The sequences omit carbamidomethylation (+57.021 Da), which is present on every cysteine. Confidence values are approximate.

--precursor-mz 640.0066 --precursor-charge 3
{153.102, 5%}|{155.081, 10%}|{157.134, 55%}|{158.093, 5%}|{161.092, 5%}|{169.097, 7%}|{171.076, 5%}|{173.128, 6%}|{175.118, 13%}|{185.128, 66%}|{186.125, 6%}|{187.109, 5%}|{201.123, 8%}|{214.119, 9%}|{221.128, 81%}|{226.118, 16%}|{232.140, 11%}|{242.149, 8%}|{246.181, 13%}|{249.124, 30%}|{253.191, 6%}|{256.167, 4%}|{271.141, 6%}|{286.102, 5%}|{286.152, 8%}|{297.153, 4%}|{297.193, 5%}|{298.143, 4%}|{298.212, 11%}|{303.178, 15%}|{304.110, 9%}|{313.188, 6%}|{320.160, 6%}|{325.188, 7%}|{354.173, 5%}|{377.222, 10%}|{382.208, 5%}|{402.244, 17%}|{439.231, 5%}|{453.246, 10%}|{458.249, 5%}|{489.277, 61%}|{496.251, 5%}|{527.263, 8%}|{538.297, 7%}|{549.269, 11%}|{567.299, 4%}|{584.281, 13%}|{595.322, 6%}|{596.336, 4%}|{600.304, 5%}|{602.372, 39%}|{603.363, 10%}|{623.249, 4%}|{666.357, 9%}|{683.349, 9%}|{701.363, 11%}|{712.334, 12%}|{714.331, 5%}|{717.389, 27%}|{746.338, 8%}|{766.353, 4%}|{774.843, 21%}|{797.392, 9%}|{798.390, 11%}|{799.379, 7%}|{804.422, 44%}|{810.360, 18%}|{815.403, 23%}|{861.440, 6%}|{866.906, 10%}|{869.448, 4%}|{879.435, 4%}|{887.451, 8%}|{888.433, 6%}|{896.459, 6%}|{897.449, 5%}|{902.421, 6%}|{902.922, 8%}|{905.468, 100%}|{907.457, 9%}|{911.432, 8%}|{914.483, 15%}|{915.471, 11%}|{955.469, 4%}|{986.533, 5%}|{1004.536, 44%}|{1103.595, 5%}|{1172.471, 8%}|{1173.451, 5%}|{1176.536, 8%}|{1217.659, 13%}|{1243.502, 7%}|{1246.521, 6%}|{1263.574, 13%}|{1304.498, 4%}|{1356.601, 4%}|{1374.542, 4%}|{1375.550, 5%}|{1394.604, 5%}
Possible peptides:
#1 TFAGPAGVNVVTSDISVAGR	secure
Mods: none | Precursor error: +1.2 ppm | Intensity explained: 55% | Cleavages seen: 13 of 19 | From protein: Isocitrate dehydrogenase [NADP] (icdA, Q1LGX5) | Organism: Cupriavidus metallidurans | Observed mass: 1916.998 Da
Interpreted peaks:
905.468: y9
221.128: a2
489.277: y5
1004.536: y10
804.422: y8
249.124: b2
717.389: y7
815.403: b9
402.244: y4
226.118: internal AGP
303.178: y3
914.483: b10
1217.659: y12
584.281: b7-H2O
175.118: y1
701.363: b8
232.140: y2
155.081: internal GP
797.392: b9-H2O
683.349: b8-H2O
214.119: internal VN
201.123: internal VT
887.451: y9-H2O
527.263: b6-H2O
286.152: y3-NH3
538.297: internal PAGVNV
169.097: internal PA
325.188: internal PAGV
271.141: internal GVN
896.459: b10-H2O
320.160: b3
173.128: internal VT-CO
313.188: internal VNV
888.433: y9-NH3
186.125: internal VN-CO
897.449: b10-NH3
187.109: internal SV
986.533: y10-H2O
158.093: y1-NH3
1103.595: y11
439.231: internal PAGVN

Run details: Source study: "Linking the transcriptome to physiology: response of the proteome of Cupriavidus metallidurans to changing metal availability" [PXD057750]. The sample was sourced from Cupriavidus metallidurans CH34. Recorded for this sample: medium: Tris-buffered mineral salt medium with sodium gluconate. Enzymatic digestion was performed using trypsin. Fragmentation by HCD; spectra measured on Orbitrap Exploris 480.